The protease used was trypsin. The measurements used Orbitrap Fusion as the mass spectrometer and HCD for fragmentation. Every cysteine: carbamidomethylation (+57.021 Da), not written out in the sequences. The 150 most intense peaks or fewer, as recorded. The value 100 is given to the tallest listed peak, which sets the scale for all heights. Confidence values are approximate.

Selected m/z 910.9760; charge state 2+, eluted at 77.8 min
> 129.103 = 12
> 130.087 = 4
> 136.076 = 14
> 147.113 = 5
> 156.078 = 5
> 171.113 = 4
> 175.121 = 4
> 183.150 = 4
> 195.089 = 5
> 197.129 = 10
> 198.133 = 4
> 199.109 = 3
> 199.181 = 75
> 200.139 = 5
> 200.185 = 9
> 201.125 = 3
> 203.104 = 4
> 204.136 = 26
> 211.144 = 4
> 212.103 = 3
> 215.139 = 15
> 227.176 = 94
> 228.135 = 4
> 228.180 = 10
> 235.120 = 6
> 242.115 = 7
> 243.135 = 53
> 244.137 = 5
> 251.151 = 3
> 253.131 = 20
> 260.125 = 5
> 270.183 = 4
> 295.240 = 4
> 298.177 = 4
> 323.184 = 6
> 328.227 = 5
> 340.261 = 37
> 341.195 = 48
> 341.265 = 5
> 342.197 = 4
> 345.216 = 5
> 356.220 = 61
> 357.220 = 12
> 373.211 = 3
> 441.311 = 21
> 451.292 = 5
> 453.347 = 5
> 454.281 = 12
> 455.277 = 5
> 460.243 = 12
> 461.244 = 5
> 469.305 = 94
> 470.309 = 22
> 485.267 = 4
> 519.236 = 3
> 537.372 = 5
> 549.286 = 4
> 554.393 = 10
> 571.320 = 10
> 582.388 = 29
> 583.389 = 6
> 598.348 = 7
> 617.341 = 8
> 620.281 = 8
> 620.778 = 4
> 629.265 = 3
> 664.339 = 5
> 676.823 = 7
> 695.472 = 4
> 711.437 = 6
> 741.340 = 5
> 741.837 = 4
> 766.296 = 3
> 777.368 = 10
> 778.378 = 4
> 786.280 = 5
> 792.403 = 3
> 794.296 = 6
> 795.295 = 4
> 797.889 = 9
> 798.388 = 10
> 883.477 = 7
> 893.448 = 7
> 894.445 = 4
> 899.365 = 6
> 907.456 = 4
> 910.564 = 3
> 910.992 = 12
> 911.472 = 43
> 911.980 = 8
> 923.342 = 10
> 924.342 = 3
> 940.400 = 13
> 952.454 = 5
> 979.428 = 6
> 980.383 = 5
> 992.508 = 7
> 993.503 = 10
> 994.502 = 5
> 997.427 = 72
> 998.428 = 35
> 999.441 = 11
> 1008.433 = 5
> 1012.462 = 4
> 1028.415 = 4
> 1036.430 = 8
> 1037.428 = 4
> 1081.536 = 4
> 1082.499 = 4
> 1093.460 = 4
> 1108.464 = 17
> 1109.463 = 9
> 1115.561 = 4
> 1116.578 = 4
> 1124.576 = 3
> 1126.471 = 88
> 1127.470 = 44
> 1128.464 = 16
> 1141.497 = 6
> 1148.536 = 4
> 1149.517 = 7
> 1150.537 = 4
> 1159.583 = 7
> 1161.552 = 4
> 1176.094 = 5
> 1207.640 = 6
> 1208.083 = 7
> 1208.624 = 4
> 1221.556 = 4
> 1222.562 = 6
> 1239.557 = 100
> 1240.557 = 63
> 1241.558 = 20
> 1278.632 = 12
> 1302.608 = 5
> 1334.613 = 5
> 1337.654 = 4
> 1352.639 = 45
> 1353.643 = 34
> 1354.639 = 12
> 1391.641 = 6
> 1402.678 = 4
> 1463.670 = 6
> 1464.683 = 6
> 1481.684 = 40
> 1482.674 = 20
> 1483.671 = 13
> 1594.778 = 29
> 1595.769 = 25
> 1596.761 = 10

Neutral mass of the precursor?
Mass (neutral) 1819.937 Da, computed as (m/z − 1.00728) × 2.

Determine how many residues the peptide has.
Peptide length = 15 residues.

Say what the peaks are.
129.103 = y1-H2O | 130.087 = y1-NH3 | 136.076 = Y immonium | 147.113 = y1 | 195.089 = int. HG | 199.181 = a2 | 200.185 = a2 M+1 | 204.136 = y2 | 215.139 = int. LE-CO | 227.176 = b2 | 228.180 = b2 M+1 | 243.135 = int. LE | 244.137 = int. LE M+1 | 251.151 = int. LH | 323.184 = y3-H2O | 340.261 = b3 | 341.195 = y3 | 341.265 = b3 M+1 | 342.197 = y3 M+1 | 356.220 = int. ILE | 357.220 = int. ILE M+1 | 441.311 = a4 | 451.292 = b4-H2O | 454.281 = y4 | 469.305 = b4 | 470.309 = b4 M+1 | 554.393 = a5 | 582.388 = b5 | 583.389 = b5 M+1 | 617.341 = y5 | 620.281 = y10++ | 620.778 = y10++ M+1 | 676.823 = y11++ | 695.472 = b6 | 741.340 = y12++ | 741.837 = y12++ M+1 | 777.368 = y6 | 778.378 = y6 M+1 | 797.889 = y13++ | 798.388 = y13++ M+1 | 940.400 = y7 | 997.427 = y8 | 998.428 = y8 M+1 | 1108.464 = y9-H2O | 1109.463 = y9-H2O M+1 | 1126.471 = y9 | 1127.470 = y9 M+1 | 1128.464 = y9 M+2 | 1221.556 = y10-H2O | 1222.562 = y10-H2O M+1 | 1239.557 = y10 | 1240.557 = y10 M+1 | 1241.558 = y10 M+2 | 1352.639 = y11 | 1353.643 = y11 M+1 | 1354.639 = y11 M+2 | 1463.670 = y12-H2O | 1464.683 = y12-H2O M+1 | 1481.684 = y12 | 1594.778 = y13 | 1595.769 = y13 M+1 | 1596.761 = y13 M+2

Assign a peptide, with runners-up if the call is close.
IILEIIEGM[+31.9898]CYLHGK 90%